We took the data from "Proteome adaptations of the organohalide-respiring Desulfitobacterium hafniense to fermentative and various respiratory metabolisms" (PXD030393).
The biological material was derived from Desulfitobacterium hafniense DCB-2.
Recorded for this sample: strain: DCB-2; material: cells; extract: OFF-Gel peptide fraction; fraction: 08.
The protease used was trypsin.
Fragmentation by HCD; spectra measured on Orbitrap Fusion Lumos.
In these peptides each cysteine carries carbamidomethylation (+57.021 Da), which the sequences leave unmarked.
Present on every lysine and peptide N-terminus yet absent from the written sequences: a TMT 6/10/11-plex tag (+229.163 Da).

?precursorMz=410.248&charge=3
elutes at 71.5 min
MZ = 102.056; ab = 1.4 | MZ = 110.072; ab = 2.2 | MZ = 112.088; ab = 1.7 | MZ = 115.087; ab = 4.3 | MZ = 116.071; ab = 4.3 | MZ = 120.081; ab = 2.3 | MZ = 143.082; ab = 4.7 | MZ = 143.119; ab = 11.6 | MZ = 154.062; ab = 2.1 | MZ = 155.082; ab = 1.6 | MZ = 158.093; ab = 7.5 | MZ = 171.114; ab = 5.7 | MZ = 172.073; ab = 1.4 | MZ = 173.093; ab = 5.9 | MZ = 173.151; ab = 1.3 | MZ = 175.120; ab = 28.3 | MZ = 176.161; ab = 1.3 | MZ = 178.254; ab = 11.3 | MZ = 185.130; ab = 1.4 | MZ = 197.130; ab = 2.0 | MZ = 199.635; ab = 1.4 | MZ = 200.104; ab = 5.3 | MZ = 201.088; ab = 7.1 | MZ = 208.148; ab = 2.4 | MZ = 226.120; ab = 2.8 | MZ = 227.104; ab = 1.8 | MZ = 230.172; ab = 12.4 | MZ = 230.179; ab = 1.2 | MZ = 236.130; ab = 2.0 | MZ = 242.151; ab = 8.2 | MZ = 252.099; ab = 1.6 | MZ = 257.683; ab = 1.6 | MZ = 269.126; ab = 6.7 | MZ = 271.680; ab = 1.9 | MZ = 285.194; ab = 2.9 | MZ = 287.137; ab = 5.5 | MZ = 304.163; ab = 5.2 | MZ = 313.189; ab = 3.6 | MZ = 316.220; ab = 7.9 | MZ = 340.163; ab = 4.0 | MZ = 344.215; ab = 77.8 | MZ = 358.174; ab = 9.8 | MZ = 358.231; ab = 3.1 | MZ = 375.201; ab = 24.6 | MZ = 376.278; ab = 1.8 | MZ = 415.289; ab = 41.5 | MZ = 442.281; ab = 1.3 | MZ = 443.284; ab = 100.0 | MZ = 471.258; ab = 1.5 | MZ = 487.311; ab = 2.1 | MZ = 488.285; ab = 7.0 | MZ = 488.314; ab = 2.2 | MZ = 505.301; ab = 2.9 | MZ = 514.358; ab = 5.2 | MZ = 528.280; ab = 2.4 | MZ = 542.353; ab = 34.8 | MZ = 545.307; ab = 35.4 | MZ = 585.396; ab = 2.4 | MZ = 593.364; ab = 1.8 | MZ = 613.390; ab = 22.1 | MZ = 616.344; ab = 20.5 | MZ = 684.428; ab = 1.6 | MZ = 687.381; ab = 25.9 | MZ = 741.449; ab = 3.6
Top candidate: NVVAAGLAER, very strong
Elemental formula: C50[13C]4H94N15[15N]O16
Taxon: Desulfitobacterium hafniense
Precursor neutral mass: 1227.722 Da
Fragment annotation: 443.284 (b2), 344.215 (b1), 415.289 (a2), 545.307 (y5), 542.353 (b3), 175.120 (y1), 687.381 (y7), 375.201 (y3), 613.390 (b4), 616.344 (y6), 230.172 (whole tag), 143.119 (internal VA-CO), 358.174 (y3-NH3), 242.151 (internal VAA), 316.220 (a1), 158.093 (y1-NH3), 201.088 (internal AE), 488.285 (y4), 173.093 (internal AE-CO), 171.114 (internal VA), 287.137 (y2-NH3), 200.104 (internal AAG), 304.163 (y2), 514.358 (a3), 143.082 (internal AA), 115.087 (internal AA-CO), 741.449 (b6), 313.189 (internal AAGL), 585.396 (a4), 528.280 (y5-NH3), 112.088 (imm(R-NH3)), 684.428 (b5), 471.258 (y4-NH3), 185.130 (internal LA), 102.056 (imm(E))